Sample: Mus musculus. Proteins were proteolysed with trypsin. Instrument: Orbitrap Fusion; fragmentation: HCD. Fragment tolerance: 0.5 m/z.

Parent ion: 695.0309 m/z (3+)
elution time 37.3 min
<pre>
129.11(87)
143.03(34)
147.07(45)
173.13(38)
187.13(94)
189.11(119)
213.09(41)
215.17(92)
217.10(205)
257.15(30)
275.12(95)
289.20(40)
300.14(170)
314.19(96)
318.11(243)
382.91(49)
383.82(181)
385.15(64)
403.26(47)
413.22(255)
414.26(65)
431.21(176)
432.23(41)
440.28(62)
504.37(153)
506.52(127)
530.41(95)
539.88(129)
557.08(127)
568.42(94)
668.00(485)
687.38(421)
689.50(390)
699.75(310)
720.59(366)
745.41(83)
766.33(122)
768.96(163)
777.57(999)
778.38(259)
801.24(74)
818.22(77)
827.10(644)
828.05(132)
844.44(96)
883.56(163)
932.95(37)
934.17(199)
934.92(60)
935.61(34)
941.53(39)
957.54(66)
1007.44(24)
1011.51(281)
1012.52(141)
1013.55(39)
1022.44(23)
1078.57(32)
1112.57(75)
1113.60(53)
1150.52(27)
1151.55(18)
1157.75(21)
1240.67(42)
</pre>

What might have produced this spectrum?
SETLVNAQQTPLGTPKENR
Conf.: 0.99

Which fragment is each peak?
189.11 is a2 | 217.10 is b2 | 289.20 is y2 | 300.14 is b3-H2O | 318.11 is b3 | 403.26 is a4 | 413.22 is b4-H2O | 414.26 is b4-H2O isotope | 431.21 is b4 | 432.23 is b4 isotope | 506.52 is y9^2+ | 530.41 is b5 | 557.08 is y10^2+ | 687.38 is a7 | 720.59 is y13^2+ | 777.57 is y14^2+ | 801.24 is y7 | 827.10 is y15^2+ | 883.56 is y16^2+ | 934.17 is y17^2+ | 1011.51 is y9 | 1012.52 is y9 isotope | 1112.57 is y10 | 1113.60 is y10 isotope | 1240.67 is y11